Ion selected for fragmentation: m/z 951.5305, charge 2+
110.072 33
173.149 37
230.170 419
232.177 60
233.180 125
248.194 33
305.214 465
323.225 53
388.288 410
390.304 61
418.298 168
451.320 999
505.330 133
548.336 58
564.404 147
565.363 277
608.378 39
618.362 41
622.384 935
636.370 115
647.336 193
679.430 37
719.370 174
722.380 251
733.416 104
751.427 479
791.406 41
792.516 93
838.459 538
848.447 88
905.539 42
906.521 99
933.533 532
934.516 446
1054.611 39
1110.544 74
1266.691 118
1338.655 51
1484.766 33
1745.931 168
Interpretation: (+304.21)-ISMPDFDLN(+0.98)LK(+304.21)
Estimated confidence: 0.99
Calculated mass: 1901.0465 Da
Precursor error: -0.0 ppm
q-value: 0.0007
Protein: LOW QUALITY PROTEIN: neuroblast differentiation-associated protein AHNAK-like (LOC103063636, A0A9F5N5L0)
Neutral mass: 1901.046 Da
Labelled peaks: 451.320 -> y1; 564.404 -> y2; 679.430 -> y3; 792.516 -> y4; 1054.611 -> y6; 1266.691 -> y8; 1484.766 -> y10; 418.298 -> b1; 505.330 -> b2; 636.370 -> b3; 848.447 -> b5; 1110.544 -> b7; 1338.655 -> b9; 618.362 -> b3-H2O; 390.304 -> a1; 608.378 -> a3; 305.214 -> cleaved tag

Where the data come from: Organism(s): Python bivittatus. Ventricle lysed in SDS buffer, reduced/alkylated, SP3 digestion with Lys-C/trypsin, TMTpro 16-plex labelling, high-pH reversed-phase fractionation into 12 fractions, nano C18 LC on Q Exactive HF-X, HCD MS2 data-dependent top-15. Experimental condition: material: heart ventricle tissue; mixed: pooled feeding timepoints (TMT multiplex). The digesting enzyme was trypsin. The data come from Q Exactive HF-X. Charge deconvolution was applied to those fragments whose charge was readable.